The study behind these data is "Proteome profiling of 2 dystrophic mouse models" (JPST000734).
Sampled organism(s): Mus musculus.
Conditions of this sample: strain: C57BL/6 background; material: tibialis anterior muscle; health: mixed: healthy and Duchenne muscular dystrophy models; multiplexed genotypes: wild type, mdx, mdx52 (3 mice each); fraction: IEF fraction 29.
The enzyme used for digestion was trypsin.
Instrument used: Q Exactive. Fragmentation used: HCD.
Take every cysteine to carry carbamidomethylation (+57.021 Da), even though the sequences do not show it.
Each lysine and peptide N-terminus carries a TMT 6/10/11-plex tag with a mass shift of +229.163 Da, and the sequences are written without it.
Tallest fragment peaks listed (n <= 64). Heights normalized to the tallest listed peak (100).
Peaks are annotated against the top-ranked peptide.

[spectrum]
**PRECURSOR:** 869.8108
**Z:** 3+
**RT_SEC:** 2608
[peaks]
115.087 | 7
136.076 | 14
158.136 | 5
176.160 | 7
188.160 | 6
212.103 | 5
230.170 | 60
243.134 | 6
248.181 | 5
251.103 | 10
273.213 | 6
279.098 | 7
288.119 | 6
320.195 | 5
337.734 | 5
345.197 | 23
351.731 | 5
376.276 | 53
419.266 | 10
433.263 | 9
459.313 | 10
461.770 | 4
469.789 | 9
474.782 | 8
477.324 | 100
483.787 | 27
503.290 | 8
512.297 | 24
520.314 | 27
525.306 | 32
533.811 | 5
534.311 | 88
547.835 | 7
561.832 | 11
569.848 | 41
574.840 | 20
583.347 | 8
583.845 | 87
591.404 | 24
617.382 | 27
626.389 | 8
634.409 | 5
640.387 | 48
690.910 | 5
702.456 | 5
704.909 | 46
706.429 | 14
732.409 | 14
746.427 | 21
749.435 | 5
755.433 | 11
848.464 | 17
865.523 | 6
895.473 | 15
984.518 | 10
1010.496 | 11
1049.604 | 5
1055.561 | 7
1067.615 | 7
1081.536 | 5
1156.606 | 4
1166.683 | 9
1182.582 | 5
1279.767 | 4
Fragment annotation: 136.08: immonium Y, 230.17: whole tag, 243.13: int(LE), 251.10: int(DY-CO), 279.10: int(DY), 288.12: int(TAD), 345.20: b1, 351.73: b2^2, 376.28: y1, 433.26: b3^2, 459.31: y2-H2O, 474.78: b4-H2O^2, 477.32: y2, 483.79: b4^2, 525.31: b5-H2O^2, 534.31: b5^2, 574.84: b6-H2O^2, 583.85: b6^2, 617.38: y3-NH3, 634.41: y3, 640.39: b7^2, 702.46: b2, 704.91: b8^2, 732.41: y4-NH3, 746.43: b9-H2O^2, 749.44: y4, 755.43: b9^2, 848.46: b11^2, 865.52: b3, 895.47: y5-NH3, 1010.50: y6-NH3, 1049.60: b5-H2O, 1067.62: b5, 1081.54: y7-NH3, 1166.68: b6, 1182.58: y8-NH3, 1279.77: b7
Candidate peptides:
- DKYTTVLETADYDR[+0.9840]TK (90%)
PTMs: citrullination on R14; Chemical formula: C107[13C]12H190N23[15N]3O38; Monoisotopic mass: 2606.4048 Da; Mass error: +2.2 ppm; Explained intensity: 75%; Cleavages seen: 14 of 15; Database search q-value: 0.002; From protein: Nebulin (Neb, A0A571BF58); Protein positions: 5402-5417; Precursor neutral mass: 2606.411 Da